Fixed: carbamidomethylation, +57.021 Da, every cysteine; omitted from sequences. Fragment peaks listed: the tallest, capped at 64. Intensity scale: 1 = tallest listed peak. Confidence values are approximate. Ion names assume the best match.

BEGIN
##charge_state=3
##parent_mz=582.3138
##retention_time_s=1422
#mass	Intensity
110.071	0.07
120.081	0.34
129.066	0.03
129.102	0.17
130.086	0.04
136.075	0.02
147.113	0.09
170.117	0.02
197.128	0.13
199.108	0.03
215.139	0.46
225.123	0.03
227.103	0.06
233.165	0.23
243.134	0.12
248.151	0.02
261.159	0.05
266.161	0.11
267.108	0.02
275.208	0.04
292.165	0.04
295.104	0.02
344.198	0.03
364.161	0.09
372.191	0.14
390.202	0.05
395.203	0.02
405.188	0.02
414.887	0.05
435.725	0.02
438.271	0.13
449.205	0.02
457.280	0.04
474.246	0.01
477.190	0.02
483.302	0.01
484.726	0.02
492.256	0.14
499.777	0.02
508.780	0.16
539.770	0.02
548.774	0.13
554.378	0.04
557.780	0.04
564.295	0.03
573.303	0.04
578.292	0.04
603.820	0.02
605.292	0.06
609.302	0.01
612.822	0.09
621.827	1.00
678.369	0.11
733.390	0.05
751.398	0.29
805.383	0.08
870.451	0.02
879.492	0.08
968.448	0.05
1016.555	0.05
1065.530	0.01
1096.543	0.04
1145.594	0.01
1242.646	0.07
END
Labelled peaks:
147.113,y(1) +K
275.208,y(2) +K
438.271,y(3) +Y
751.398,y(6) +PTD
879.492,y(7) +K
1016.555,y(8) +H
508.780,y(8)(2+)
1145.594,y(9) +E
573.303,y(9)(2+)
1242.646,y(10) +P
621.827,y(10)(2+)
678.369,y(11)(2+) +I
243.134,b(2) +EI
390.202,b(3) +F
129.102,y(1)-18
130.086,y(1)-17
733.390,y(6)-18
499.777,y(8)-18(2+)
564.295,y(9)-18(2+)
612.822,y(10)-18(2+)
225.123,b(2)-18
372.191,b(3)-18
215.139,a(2)
199.108,internal-PT
227.103,internal-PE
233.165,internal-IF-28
261.159,internal-IF
266.161,internal-HK
267.108,internal-EH
292.165,internal-YK
364.161,internal-PEH
395.203,internal-EHK
492.256,internal-PEHK
605.292,internal-PTDYK
110.071,immonium H
120.081,immonium F
136.075,immonium Y
Potential peptides: {"EIFIPEHKPTDYKK": 0.99}
PTMs: none
Chemical formula: C82H125N19O23
Calculated mass: 1743.9196 Da
Precursor error: -0.0 ppm
Matched intensity: 82%
Precursor neutral mass: 1743.920 Da
Order not fixed by the main ion series: E1-I2, P9-D11

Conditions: Sample details: run type: standard. Fragmentation was carried out by HCD. Sample: chemically synthesised peptides.